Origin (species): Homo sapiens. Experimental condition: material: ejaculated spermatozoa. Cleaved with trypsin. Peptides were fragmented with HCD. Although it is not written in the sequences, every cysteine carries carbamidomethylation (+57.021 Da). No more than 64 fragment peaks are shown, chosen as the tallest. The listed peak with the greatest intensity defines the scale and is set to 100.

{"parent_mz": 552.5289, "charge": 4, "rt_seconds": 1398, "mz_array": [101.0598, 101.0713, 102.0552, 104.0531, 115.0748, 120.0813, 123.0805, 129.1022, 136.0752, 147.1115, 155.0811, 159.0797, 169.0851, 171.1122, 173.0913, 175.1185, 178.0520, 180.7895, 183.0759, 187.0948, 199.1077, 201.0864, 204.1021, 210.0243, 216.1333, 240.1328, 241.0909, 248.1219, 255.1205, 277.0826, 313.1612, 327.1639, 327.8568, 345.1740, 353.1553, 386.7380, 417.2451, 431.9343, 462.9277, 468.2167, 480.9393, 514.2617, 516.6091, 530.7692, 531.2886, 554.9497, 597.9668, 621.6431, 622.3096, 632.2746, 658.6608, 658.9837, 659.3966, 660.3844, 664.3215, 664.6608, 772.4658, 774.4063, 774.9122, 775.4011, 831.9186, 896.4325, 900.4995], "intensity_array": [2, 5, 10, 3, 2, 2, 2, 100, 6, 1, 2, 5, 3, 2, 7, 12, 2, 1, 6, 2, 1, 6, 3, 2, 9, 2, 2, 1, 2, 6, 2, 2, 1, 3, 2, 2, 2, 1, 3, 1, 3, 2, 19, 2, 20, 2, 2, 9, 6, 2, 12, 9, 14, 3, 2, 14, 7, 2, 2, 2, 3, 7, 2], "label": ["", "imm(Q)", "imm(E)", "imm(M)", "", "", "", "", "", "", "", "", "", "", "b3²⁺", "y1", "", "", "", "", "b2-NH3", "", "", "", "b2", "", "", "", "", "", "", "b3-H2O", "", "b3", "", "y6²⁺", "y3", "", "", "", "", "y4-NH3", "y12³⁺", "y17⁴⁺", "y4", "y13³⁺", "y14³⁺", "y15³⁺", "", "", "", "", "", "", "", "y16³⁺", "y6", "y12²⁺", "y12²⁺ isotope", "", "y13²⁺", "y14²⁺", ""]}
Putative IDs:
1. SKEAEN(deam)SRLCMQIKNLER [80%]
2. SKEAENSRLCMQ(deam)IKNLER [20%]
The peaks do not settle the modification site.
Taxon: Homo sapiens